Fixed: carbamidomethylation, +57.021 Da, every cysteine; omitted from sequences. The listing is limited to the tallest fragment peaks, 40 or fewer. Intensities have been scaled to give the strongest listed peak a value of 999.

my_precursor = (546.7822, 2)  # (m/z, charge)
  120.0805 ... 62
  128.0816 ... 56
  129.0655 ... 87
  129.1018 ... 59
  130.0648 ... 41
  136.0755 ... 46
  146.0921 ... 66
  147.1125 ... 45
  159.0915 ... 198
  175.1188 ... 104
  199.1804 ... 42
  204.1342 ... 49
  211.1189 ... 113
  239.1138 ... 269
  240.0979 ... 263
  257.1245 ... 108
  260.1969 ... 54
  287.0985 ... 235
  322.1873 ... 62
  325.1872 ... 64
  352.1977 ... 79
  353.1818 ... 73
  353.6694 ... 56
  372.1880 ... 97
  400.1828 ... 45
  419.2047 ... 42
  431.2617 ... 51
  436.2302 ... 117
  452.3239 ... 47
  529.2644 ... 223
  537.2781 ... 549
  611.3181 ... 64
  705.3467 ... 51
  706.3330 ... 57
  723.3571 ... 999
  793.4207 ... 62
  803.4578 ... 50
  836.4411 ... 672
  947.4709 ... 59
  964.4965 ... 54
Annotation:
* 120.08 = immonium F
* 159.09 = immonium W
* 175.12 = y1
* 239.11 = b2-H2O
* 240.10 = b2-NH3
* 257.12 = b2
* 322.19 = y2
* 352.20 = b3-H2O
* 353.18 = b3-NH3
* 353.67 = y5-NH3++
* 419.20 = y3-NH3
* 436.23 = y3
* 537.28 = y4
* 705.35 = y5-H2O
* 706.33 = y5-NH3
* 723.36 = y5
* 836.44 = y6
* 947.47 = y7-NH3
* 964.50 = y7
Rank 1: QQIWTNFR [confident, 99%]
Monoisotopic mass: 1091.5512 Da
Mass error: -1.3 ppm
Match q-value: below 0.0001
Protein: YD repeat protein (Fjoh_0606, A5FMC0)

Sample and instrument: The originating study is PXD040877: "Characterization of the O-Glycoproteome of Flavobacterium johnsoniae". Sample: Flavobacterium johnsoniae UW101. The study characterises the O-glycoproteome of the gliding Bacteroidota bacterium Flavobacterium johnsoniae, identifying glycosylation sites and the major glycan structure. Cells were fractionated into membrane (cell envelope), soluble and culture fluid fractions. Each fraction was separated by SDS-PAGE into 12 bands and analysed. Sample details: strain: UW101; extract: SDS-PAGE gel bands, trypsin digest. The peptides result from digestion with trypsin. What were the spectra measured on? Orbitrap Fusion Lumos.